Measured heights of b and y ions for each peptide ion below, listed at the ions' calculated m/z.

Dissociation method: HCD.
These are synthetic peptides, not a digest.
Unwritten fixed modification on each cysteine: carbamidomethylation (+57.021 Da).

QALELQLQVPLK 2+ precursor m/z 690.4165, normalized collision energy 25
147.113 19 y_1
200.103 28 b_2
260.197 5 y_2
313.187 21 b_3
357.250 100 y_3
442.230 20 b_4
456.318 20 y_4
469.805 8 y_8^2
555.314 11 b_5
584.377 23 y_5
590.869 6 y_10^2
683.372 8 b_6
697.461 43 y_6
796.456 9 b_7
825.519 49 y_7
924.515 7 b_8
938.603 42 y_8
1023.583 12 b_9
1067.646 32 y_9
1180.730 26 y_10

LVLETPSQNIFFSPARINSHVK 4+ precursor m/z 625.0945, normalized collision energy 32
147.113 29 y_1
213.160 32 b_2
246.181 13 y_2
326.244 6 b_3
455.286 6 b_4
470.272 5 y_4
511.299 12 y_9^2
554.815 17 y_10^2
556.334 6 b_5
628.349 61 y_11^2
648.015 7 y_17^3
681.697 7 y_18^3
701.883 100 y_12^2
758.425 21 y_13^2
815.447 28 y_14^2
879.476 11 y_15^2
971.518 20 y_17^2
982.520 12 b_9

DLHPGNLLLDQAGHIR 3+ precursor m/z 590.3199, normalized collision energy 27
175.119 5 y_1
213.135 1 y_3^2
229.118 4 b_2
241.645 2 y_4^2
277.164 3 y_5^2
288.203 4 y_2
341.193 5 y_6^2
366.177 39 b_3
374.193 6 b_7^2
398.707 9 y_7^2
425.262 3 y_3
430.735 9 b_8^2
455.249 10 y_8^2
482.283 23 y_4
487.277 4 b_9^2
511.791 2 y_9^2
520.251 1 b_5
544.790 4 b_10^2
553.320 23 y_5
608.820 2 b_11^2
625.354 1 y_11^2
634.294 8 b_6
644.338 2 b_12^2
653.865 3 y_12^2
681.379 16 y_6
702.391 100 y_13^2
741.378 3 b_14^2
747.378 34 b_7
770.921 5 y_14^2
796.406 32 y_7
797.920 1 b_15^2
860.462 29 b_8
909.490 25 y_8
973.547 7 b_9
1022.574 3 y_9
1088.573 7 b_10
1216.632 1 b_11
1344.691 1 b_13